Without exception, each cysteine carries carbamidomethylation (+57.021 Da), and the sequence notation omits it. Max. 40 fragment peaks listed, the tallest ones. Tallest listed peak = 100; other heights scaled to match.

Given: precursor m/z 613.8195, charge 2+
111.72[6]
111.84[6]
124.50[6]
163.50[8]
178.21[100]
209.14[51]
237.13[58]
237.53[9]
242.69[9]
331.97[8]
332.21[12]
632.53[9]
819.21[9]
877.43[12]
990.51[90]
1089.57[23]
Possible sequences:
  HVIECAK[+114.0429]QK [65%]
  HVIECAKQK[+114.0429] [25%]
Too few site-determining ions to place the modification firmly.
Fragment matches, assuming the first: 877.43 = y6, 990.51 = y7, 1089.57 = y8, 237.13 = b2, 332.21 = b3-H2O, 209.14 = a2

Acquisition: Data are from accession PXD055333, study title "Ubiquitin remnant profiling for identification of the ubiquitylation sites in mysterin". Sample: Homo sapiens. Sample conditions: strain: HEK293T; material: cells; genotype: mysterin wild type overexpression; extract: K-ε-GG ubiquitin remnant peptide enrichment. Protease: trypsin. The spectra come from Orbitrap Fusion Lumos, and fragmentation was by HCD.